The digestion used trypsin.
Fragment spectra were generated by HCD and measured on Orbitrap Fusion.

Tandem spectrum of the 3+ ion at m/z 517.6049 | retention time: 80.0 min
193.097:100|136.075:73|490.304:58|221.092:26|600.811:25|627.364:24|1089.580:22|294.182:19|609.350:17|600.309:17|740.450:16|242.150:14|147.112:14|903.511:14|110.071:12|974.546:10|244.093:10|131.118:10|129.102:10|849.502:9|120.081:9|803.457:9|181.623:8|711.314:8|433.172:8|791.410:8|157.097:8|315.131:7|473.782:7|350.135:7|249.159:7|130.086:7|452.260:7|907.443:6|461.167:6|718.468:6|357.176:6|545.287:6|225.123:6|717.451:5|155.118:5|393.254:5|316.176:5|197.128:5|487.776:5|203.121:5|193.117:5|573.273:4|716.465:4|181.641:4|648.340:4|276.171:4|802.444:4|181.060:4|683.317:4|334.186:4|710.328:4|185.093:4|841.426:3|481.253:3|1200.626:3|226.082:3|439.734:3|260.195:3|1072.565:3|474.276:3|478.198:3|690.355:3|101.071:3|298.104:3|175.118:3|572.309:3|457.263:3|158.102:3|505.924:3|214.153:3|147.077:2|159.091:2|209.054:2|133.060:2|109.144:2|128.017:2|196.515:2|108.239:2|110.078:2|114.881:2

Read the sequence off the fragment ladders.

The precursor at m/z 517.6049 with charge 3+ has a neutral mass of 1549.793 Da.

In the y series, reading runs from the C-terminus and begins at water plus a proton (19.018):
y1 147.112: +128.094 = K
y2 294.182: +147.070 = F
y3 393.254: +99.072 = V
y4 490.304: +97.050 = P
y5 627.364: +137.060 = H
y6 740.450: +113.086 = L/I
y7 903.511: +163.061 = Y
y8 974.546: +71.035 = A
y9 1089.580: +115.034 = D
Step from the last y ion to MH+: 461.22 = a gap, left open

These singly charged ions give only part of the sequence: <461.22>DAYLHPVFK. Mass does not tell L from I, so L stands for either.

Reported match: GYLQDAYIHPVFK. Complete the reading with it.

461.22: GYLQ, 461.227 by calculation
Total: 1549.793 Da calculated, 1549.793 Da from the precursor.

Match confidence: very strong, 99%
Fragment ions: a2 at 193.097, Y immonium at 136.075, y4 at 490.304, b2 at 221.092, y10-NH3²⁺ at 600.811, y5 at 627.364, y9 at 1089.580, y2 at 294.182, y10-H2O²⁺ at 600.309, y6 at 740.450, int. LQ at 242.150, y1 at 147.112, y7 at 903.511, H immonium at 110.071, y8 at 974.546, int. QD at 244.093, y1-H2O at 129.102, F immonium at 120.081, int. QDA at 315.131, int. DAY at 350.135, y1-NH3 at 130.086, y7²⁺ at 452.260, int. LQD at 357.176, y9²⁺ at 545.287, y3 at 393.254, y3²⁺ at 197.128, y8²⁺ at 487.776, y2-H2O at 276.171, int. HPV at 334.186, y10-NH3 at 1200.626, y9-NH3 at 1072.565, int. QDAY at 478.198, Q immonium at 101.071